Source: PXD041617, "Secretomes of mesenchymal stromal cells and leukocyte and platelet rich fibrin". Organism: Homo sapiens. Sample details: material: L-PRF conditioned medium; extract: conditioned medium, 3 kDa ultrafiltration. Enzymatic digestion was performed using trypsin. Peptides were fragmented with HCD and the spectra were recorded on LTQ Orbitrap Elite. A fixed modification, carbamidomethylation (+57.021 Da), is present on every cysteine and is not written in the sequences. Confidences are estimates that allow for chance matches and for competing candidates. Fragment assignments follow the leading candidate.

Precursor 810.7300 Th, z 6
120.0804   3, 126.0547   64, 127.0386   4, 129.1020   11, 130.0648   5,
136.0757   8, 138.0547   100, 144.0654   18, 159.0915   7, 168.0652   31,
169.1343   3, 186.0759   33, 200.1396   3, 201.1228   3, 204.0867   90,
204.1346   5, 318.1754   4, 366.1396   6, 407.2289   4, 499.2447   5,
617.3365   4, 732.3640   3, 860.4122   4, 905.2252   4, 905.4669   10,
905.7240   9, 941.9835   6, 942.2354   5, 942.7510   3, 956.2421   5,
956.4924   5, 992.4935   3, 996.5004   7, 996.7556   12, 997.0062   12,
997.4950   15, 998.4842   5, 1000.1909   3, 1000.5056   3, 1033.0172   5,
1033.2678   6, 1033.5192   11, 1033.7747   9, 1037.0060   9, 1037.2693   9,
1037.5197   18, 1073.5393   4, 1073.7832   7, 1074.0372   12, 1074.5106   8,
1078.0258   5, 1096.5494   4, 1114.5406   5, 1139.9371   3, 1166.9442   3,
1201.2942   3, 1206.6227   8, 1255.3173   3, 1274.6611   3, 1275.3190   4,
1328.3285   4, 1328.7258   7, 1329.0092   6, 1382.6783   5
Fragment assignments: 138.0547 [ox HexNAc fragment] | 204.0867 [ox HexNAc] | 186.0759 [ox HexNAc-H2O] | 168.0652 [ox HexNAc-2H2O] | 144.0654 [ox HexNAc fragment] | 997.0062 [Y3⁴⁺ 13C2] | 996.7556 [Y3⁴⁺ 13C] | 129.1020 [y1-H2O] | 1037.0060 [Y4⁴⁺] | 1206.6227 [Y1³⁺] | 159.0915 [immonium W] | 996.5004 [Y3⁴⁺] | 366.1396 [ox HexHexNAc] | 499.2447 [y8²⁺] | 204.1346 [y2] | 617.3365 [y5] | 1096.5494 [y9] | 1328.3285 [Y3³⁺] | 860.4122 [y7] | 318.1754 [y3] | 905.2252 [Y1⁴⁺] | 992.4935 [Y2+Fuc⁴⁺] | 120.0804 [immonium F] | 732.3640 [y6] | 1255.3173 [Y1+Fuc³⁺] | 201.1228 [TV internal]
First choice: TKPREEQFN[Glycan:HexNAc4Hex3Fuc1]STFRVVSVLTVVHQDWLNGK (high)
Mods: an N-glycan of composition HexNAc4Hex3Fuc1 on N9; Theoretical neutral mass: 4858.3183 Da; Mass error: +3.7 ppm; Matched intensity: 57%; Cleavages seen: 7 of 28; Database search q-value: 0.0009; From protein: Immunoglobulin heavy constant gamma 2 (IGHG2, P01859); Protein positions: 168-196; Measured neutral mass: 4858.336 Da; Order taken from the database: T1-V20, W25-L26, G28-K29